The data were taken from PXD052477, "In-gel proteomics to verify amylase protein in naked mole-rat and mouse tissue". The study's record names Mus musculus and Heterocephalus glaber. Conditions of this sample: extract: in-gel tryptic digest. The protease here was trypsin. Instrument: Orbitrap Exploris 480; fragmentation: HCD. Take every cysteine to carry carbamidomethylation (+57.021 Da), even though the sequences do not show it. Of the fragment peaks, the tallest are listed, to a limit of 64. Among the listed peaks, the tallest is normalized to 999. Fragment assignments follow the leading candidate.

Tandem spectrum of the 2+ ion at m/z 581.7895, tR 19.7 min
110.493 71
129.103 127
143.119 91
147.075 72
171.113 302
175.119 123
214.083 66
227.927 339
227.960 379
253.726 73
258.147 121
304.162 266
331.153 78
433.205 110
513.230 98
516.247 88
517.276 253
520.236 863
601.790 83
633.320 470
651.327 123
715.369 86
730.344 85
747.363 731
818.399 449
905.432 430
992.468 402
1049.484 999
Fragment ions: {"y10": 1049.484, "y4": 520.236, "y6": 747.363, "y5": 633.320, "y7": 818.399, "y8": 905.432, "y9": 992.468, "b2": 171.113, "y2": 304.162, "y1": 175.119, "b3": 258.147, "y3": 433.205, "b6-NH3": 513.230, "a2": 143.119}
Sequence: LGSSANLSEER (very strong)
Theoretical neutral mass: 1161.5626 Da
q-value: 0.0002
From protein: COMM domain-containing protein 5 (Commd5, G5C5R0)
Residues: 71-81
Protein's organism: Heterocephalus glaber
Precursor neutral mass: 1161.564 Da